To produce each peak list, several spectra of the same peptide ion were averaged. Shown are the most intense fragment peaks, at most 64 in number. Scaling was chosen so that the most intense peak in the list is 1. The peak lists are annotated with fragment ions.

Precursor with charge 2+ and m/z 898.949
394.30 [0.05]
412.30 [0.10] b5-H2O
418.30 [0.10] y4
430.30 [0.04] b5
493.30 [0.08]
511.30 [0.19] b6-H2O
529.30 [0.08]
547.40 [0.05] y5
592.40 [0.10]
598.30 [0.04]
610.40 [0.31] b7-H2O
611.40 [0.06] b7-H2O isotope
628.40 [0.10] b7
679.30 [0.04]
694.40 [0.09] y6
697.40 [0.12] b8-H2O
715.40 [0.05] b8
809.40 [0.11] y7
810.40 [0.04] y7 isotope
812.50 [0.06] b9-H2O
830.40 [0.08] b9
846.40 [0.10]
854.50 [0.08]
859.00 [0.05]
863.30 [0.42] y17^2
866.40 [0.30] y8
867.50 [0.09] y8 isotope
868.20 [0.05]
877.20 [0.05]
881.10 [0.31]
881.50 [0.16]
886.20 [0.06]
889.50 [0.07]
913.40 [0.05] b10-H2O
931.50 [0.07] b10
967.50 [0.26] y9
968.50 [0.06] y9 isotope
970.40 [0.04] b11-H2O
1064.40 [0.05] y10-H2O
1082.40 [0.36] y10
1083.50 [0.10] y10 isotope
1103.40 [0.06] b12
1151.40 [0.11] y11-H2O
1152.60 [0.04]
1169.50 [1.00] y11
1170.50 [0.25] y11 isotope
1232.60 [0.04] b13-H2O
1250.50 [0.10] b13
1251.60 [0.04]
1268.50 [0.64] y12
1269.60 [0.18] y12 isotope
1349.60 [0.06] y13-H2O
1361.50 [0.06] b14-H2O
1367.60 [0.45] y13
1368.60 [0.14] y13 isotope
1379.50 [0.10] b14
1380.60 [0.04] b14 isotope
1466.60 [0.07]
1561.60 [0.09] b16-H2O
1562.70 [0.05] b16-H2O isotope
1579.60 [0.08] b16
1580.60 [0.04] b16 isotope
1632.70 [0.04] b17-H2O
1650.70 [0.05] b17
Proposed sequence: ATGTVVVSDTGDFESIAK (prob. 0.99)
PTMs: none
Elemental formula: C77H125N19O30
Calculated monoisotopic mass: 1795.8840 Da
Species: Schizosaccharomyces pombe
Order taken from the database: T2-V5, S15-I16

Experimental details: The sample was taken from Schizosaccharomyces pombe. Precursor fragmentation: CID. Fragment tolerance: 0.5 m/z.